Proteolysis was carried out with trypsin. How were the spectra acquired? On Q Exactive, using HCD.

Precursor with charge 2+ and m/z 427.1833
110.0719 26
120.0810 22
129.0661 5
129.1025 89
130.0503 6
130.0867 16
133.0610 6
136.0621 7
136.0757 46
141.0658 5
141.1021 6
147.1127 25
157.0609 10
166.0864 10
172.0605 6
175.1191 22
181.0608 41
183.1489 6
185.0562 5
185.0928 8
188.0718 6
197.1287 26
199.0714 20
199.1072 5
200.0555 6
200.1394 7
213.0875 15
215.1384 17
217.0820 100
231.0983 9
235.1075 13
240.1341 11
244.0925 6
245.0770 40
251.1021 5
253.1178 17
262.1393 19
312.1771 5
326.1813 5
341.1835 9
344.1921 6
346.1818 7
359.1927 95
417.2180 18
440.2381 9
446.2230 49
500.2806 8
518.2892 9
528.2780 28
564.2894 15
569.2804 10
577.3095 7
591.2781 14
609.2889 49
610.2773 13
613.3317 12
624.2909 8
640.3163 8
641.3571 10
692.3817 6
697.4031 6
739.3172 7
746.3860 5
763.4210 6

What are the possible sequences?
DEYSPDK (confident)

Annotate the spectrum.
y1	147.1127
y2	262.1393
y3	359.1927
y4	446.2230
y5	609.2889
b2	245.0770
y1-H2O	129.1025
y1-NH3	130.0867
y3-H2O	341.1835
y5-H2O	591.2781
a2	217.0820
internal SP	185.0928
internal PD	213.0875
internal YS	251.1021
imm Y	136.0757

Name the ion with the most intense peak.
mz=217.0820; ion=a2; description=the first 2 residues (DE), charge 1+, minus CO

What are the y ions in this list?
y1, y2, y3, y4 and y5.

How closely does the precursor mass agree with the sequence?
We calculate m/z 427.1823, so the error is +2.2 ppm.